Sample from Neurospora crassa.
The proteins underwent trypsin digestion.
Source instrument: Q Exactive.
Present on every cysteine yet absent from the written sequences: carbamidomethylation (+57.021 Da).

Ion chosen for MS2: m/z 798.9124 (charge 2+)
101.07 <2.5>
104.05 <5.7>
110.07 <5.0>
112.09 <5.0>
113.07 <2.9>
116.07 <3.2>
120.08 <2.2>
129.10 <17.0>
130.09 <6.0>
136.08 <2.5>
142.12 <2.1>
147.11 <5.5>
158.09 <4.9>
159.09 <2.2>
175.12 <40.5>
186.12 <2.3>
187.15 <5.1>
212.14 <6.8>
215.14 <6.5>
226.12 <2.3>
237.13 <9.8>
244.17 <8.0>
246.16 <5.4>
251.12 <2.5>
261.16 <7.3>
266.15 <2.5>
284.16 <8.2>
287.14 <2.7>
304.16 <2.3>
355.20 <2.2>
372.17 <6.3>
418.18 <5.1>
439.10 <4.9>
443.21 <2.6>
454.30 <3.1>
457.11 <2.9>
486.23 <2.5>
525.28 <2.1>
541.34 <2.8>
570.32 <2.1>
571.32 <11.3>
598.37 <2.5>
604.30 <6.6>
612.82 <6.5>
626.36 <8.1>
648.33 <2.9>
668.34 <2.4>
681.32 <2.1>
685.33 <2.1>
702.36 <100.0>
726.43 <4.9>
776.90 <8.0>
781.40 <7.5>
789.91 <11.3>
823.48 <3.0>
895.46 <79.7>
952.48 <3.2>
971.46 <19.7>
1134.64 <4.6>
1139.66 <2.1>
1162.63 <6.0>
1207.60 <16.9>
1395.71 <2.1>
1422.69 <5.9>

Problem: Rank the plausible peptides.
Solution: LTSAPRPGDGPLMER - 99%

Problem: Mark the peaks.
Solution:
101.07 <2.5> ?
104.05 <5.7> imm(M)
110.07 <5.0> ?
112.09 <5.0> imm(R-NH3)
113.07 <2.9> ?
116.07 <3.2> ?
120.08 <2.2> ?
129.10 <17.0> ?
130.09 <6.0> ?
136.08 <2.5> ?
142.12 <2.1> ?
147.11 <5.5> ?
158.09 <4.9> y1-NH3
159.09 <2.2> ?
175.12 <40.5> y1
186.12 <2.3> ?
187.15 <5.1> a2
212.14 <6.8> ?
215.14 <6.5> b2
226.12 <2.3> ?
237.13 <9.8> ?
244.17 <8.0> ?
246.16 <5.4> ?
251.12 <2.5> ?
261.16 <7.3> ?
266.15 <2.5> ?
284.16 <8.2> b3-H2O
287.14 <2.7> y2-NH3
304.16 <2.3> y2
355.20 <2.2> b4-H2O
372.17 <6.3> ?
418.18 <5.1> y3-NH3
439.10 <4.9> ?
443.21 <2.6> ?
454.30 <3.1> ?
457.11 <2.9> ?
486.23 <2.5> y9++
525.28 <2.1> b11++
541.34 <2.8> ?
570.32 <2.1> ?
571.32 <11.3> ?
598.37 <2.5> a6
604.30 <6.6> y11-NH3++
612.82 <6.5> y11++
626.36 <8.1> b6
648.33 <2.9> y12++
668.34 <2.4> ?
681.32 <2.1> ?
685.33 <2.1> y6-NH3
702.36 <100.0> y6
726.43 <4.9> ?
776.90 <8.0> ?
781.40 <7.5> ?
789.91 <11.3> precursor-H2O++
823.48 <3.0> ?
895.46 <79.7> b9
952.48 <3.2> b10
971.46 <19.7> y9
1134.64 <4.6> ?
1139.66 <2.1> ?
1162.63 <6.0> b12
1207.60 <16.9> y11-NH3
1395.71 <2.1> ?
1422.69 <5.9> b14

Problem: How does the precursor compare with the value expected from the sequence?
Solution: The calculated value is m/z 798.9118, and the resulting error is +0.8 ppm.